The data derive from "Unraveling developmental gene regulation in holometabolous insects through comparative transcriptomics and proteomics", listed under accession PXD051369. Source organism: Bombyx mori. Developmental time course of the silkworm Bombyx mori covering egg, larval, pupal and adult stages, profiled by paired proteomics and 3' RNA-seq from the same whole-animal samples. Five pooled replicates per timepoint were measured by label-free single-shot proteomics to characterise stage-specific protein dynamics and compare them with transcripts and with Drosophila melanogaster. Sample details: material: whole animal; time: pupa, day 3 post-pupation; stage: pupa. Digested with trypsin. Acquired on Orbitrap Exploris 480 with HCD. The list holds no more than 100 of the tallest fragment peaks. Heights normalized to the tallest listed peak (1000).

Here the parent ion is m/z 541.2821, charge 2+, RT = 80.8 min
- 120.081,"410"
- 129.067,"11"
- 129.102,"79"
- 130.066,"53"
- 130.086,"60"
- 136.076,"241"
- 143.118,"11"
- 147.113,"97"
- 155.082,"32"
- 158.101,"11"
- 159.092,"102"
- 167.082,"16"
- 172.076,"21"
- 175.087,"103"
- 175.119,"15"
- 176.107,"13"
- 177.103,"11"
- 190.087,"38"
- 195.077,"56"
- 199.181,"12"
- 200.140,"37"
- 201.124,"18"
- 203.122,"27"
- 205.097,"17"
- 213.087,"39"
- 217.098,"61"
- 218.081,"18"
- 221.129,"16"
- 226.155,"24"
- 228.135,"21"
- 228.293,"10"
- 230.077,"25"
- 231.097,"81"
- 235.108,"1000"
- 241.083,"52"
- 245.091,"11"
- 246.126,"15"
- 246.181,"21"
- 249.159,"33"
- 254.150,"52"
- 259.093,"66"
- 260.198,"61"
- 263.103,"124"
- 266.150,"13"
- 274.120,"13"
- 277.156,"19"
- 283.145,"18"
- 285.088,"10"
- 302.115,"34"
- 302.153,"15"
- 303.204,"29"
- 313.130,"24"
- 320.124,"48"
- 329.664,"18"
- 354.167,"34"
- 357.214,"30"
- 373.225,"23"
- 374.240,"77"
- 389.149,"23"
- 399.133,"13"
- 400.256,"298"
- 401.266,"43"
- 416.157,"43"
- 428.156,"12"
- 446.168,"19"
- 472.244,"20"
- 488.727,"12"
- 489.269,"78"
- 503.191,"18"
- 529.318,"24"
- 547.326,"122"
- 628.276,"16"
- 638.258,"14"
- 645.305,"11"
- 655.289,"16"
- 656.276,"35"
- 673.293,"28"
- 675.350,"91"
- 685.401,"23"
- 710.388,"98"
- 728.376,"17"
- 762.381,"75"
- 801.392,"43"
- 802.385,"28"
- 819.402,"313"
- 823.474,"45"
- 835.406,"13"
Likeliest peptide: EELYFPGVK
P(correct): 99%
Modified residues: none
Calculated monoisotopic mass: 1080.5492 Da
Error: +0.4 ppm
Protein match: Uncharacterized protein (A0A8R2AQY1)
Protein's organism: Bombyx mori
Residues whose order the peaks leave open: none
Fragment matches: 147.113 y1; 246.181 y2; 303.204 y3; 400.256 y4; 547.326 y5; 710.388 y6; 823.474 y7; 259.093 b2; 129.102 y1-H2O; 130.086 y1-NH3; 241.083 b2-H2O; 354.167 b3-H2O; 231.097 a2; 254.150 int PGV; 302.153 int FPG; 120.081 immonium F; 136.076 immonium Y
Probably co-isolated: DFGSWDNLK, 2+, precursor 541.25. Ions: 260.198 y2; 263.103 b2; 320.124 b3; 374.240 y3; 489.269 y4; 675.350 y5; 762.381 y6; 819.402 y7